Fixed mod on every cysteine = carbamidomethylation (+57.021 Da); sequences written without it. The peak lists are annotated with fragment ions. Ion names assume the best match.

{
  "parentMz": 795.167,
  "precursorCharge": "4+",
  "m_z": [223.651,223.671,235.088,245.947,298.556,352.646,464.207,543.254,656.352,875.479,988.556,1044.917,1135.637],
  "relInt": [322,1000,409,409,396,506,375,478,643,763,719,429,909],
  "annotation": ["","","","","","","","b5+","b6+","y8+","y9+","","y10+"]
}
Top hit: IGAWDLSGLVKDPAGSEFAQFLDSIEGKVK
Conf.: tentative
Observed mass: 3176.639 Da

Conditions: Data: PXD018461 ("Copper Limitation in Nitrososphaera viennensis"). In terms of species, the sample is from Nitrososphaera viennensis EN76. Sample details: strain: EN76; material: cells; treatment: copper limitation (TETA chelator); time: 13 days; extract: TRIzol protein extract. Protease: trypsin. The mass spectrometer used for acquisition was Q Exactive Plus. Fragments with a clear isotope pattern were recalculated as singly charged ions.